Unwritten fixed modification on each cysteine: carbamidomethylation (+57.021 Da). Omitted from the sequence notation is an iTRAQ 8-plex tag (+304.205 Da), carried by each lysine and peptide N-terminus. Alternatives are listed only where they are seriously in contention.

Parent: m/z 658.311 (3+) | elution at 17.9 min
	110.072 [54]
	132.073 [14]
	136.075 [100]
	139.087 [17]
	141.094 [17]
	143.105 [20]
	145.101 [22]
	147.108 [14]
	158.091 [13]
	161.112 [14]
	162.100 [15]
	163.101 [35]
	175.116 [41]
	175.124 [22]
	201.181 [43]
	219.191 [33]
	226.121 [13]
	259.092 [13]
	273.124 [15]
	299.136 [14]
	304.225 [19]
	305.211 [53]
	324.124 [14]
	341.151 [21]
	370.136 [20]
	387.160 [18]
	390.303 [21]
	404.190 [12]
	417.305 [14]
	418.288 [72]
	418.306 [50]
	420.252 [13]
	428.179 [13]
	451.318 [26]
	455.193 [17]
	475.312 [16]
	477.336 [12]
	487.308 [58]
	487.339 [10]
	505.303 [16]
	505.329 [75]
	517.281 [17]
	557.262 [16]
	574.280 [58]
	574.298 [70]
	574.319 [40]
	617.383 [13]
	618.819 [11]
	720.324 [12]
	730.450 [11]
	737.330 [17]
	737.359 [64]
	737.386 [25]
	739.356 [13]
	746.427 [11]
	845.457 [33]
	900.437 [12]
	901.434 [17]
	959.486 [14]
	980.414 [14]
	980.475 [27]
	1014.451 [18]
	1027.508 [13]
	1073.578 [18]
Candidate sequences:
#1 ISPQDNNYYGLNDR (0.99)
Mods: only the fixed ones
Formula: C78[13C]7H129N24[15N]O29
Calculated mass: 1971.9593 Da
Peak identities: 136.075 = Y immonium; 158.091 = y1-NH3; 175.116 = y1; 226.121 = int PQ; 273.124 = y2-NH3; 305.211 = intact tag; 341.151 = int PQD; 387.160 = y3-NH3; 390.303 = a1; 404.190 = y3; 418.288 = b1; 428.179 = int SPQD; 455.193 = int PQDN; 477.336 = a2; 487.308 = b2-H2O; 505.329 = b2; 517.281 = y4; 557.262 = y5-NH3; 574.298 = y5; 720.324 = y6-NH3; 730.450 = b4; 737.359 = y6; 845.457 = b5; 900.437 = y7; 959.486 = b6; 1014.451 = y8; 1073.578 = b7

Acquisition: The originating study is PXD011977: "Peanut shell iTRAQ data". Species of origin: Arachis hypogaea. Recorded for this sample: run type: fraction series; material: shell; extract: high-pH reversed-phase peptide fraction; itraq channels: mixed treatment conditions. The protease used was trypsin. MS instrument: TripleTOF 5600.